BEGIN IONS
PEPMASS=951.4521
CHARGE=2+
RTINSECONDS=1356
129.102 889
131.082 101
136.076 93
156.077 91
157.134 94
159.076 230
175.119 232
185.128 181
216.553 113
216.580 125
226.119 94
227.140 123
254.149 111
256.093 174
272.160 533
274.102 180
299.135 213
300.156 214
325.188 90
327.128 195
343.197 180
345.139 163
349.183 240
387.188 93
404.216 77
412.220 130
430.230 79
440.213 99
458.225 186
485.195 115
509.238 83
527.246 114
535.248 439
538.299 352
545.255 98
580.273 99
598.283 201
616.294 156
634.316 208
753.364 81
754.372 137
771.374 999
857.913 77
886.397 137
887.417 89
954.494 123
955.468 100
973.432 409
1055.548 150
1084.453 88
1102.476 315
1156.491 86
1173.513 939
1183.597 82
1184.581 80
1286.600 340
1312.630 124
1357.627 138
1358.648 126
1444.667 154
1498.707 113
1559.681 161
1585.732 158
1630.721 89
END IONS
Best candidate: SAIADSAIAESDHVGESSR (90%)
Formula: C76H124N24O33; Calculated monoisotopic mass: 1900.8763 Da; Matched intensity: 66%; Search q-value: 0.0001; Source protein: Extracellular metalloprotease (CC77DRAFT_1040447, A0A177DM86); Location: 19-37; Precursor neutral mass: 1900.890 Da; Termini: one end was not made by the enzyme; Residues the ladder does not order: S1-A2, G15-E16
Annotated peaks: 175.119 y1 +R; 349.183 y3 +SS; 535.248 y5 +GE; 634.316 y6 +V; 771.374 y7 +H; 886.397 y8 +D; 973.432 y9 +S; 1102.476 y10 +E; 1173.513 y11 +A; 1286.600 y12 +I; 1357.627 y13 +A; 1444.667 y14 +S; 1559.681 y15 +D; 1630.721 y16 +A; 159.076 b2 +SA; 272.160 b3 +I; 343.197 b4 +A; 458.225 b5 +D; 545.255 b6 +S; 616.294 b7 +A; 753.364 y7-H2O; 1156.491 y11-NH3; 254.149 b3-H2O; 325.188 b4-H2O; 440.213 b5-H2O; 527.246 b6-H2O; 598.283 b7-H2O; 131.082 a2; 430.230 a5; 157.134 int AI-CO; 185.128 int AI; 256.093 int ADS-H2O; 274.102 int ADS; 300.156 int IAD; 345.139 int ADSA; 387.188 int IADS

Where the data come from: Sample details: organism: Alternaria alternata; material: resting conidia. The sample was digested using trypsin. Tandem mass spectra were obtained on Q Exactive.